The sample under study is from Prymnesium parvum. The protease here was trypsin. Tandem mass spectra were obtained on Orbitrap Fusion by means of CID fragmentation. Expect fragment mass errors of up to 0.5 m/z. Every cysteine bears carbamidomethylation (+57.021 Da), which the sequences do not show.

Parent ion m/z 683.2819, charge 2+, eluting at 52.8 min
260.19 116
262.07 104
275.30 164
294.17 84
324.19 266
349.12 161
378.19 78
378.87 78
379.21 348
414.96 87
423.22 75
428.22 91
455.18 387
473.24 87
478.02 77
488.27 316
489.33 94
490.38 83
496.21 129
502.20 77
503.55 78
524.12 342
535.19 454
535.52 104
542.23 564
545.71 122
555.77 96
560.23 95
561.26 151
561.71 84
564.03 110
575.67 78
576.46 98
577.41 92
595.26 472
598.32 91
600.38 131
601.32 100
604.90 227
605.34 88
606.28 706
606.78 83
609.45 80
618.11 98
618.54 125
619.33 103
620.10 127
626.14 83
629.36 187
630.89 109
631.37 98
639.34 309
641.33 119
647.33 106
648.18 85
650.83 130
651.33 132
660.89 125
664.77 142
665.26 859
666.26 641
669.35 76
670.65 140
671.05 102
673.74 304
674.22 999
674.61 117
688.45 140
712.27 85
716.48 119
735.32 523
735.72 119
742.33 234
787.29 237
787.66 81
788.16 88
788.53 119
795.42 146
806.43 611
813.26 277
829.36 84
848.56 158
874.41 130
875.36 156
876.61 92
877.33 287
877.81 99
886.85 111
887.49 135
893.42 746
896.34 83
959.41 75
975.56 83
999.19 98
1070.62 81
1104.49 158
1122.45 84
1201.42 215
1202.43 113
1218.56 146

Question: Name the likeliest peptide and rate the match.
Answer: EPDMSAEAGEAMK (0.99)

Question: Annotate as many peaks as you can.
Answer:
- b3-H2O, 324.19
- y3, 349.12
- b4-H2O, 455.18
- b4, 473.24
- y5, 535.19
- b5-H2O, 542.23
- b5, 560.23
- y6, 606.28
- prec-H2O++, 674.22
- y7, 735.32
- y8, 806.43
- b8-H2O, 813.26
- y9-H2O, 875.36
- y9, 893.42
- y11-NH3, 1122.45
- b12-H2O, 1201.42
- b12-H2O isotope, 1202.43
- y12-H2O, 1218.56